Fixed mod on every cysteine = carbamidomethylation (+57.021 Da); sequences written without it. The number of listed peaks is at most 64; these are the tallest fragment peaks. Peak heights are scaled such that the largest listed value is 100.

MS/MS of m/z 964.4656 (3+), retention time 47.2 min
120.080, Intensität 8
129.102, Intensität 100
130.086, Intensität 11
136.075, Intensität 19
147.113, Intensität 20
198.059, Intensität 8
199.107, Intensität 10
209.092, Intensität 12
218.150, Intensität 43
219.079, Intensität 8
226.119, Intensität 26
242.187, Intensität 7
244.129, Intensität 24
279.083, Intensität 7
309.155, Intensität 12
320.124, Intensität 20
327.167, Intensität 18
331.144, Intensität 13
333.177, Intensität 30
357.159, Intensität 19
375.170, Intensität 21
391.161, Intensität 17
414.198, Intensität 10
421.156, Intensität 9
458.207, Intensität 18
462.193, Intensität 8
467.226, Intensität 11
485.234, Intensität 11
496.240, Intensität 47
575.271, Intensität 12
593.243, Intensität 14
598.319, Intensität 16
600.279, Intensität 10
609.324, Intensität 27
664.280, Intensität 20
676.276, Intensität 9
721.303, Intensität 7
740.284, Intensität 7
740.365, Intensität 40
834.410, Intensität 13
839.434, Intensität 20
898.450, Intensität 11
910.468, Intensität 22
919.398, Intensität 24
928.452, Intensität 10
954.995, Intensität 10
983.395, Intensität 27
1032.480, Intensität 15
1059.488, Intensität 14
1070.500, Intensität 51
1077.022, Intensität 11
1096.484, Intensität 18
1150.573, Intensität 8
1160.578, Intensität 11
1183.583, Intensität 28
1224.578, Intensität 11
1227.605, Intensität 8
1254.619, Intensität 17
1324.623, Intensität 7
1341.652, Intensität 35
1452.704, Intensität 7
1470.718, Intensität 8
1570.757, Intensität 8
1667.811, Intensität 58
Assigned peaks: F immonium (120.080), y1-H2O (129.102), y1-NH3 (130.086), Y immonium (136.075), y1 (147.113), internal-PT (199.107), y2 (218.150), internal-M[+15.9949]A (219.079), b2-H2O (226.119), internal-IK (242.187), b2 (244.129), internal-MM[+15.9949] (279.083), internal-PTQ-H2O (309.155), internal-GFD (320.124), internal-PTQ (327.167), internal-CAV (331.144), y3 (333.177), b3-H2O (357.159), b3 (375.170), internal-AGFD (391.161), internal-PTQS (414.198), internal-MM[+15.9949]AA (421.156), b4-CH4SO (458.207), internal-PTQSA (485.234), y4 (496.240), b5 (593.243), internal-PTQSAI (598.319), b6-CH4SO (600.279), y5 (609.324), b6 (664.280), b7 (721.303), y6 (740.365), y15++ (834.410), y7 (839.434), y16++ (898.450), y8 (910.468), b9-CH4SO (919.398), y17++ (954.995), b9 (983.395), b10-CH4SO (1032.480), y9 (1070.500), b10 (1096.484), b11-CH4SO (1160.578), y10 (1183.583), b11 (1224.578), y11 (1254.619), y24++ (1324.623), y12 (1341.652), y14 (1570.757), y15 (1667.811)
Putative peptide: DKMM[+15.9949]AAGFDIKPTQSAICAVMLYDAK, high
PTMs: oxidation on M4; Formula: C125H203N31O39S4; Mass error: +0.4 ppm; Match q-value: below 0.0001; Protein: 2-amino-3-ketobutyrate coenzyme A ligase (kbl, A0A2G9II59); Protein positions: 308-333; Observed mass: 2890.375 Da; Order not fixed by the main ion series: D1-K2, M4-A5, F8-D9, T13-Q14

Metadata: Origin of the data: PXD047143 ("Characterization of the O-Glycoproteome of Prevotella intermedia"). Species sampled: Prevotella intermedia ATCC 25611 = DSM 20706. Conditions of this sample: strain: ATCC 25611. For digestion, trypsin was used. The experiment used Orbitrap Fusion Lumos as its mass spectrometer.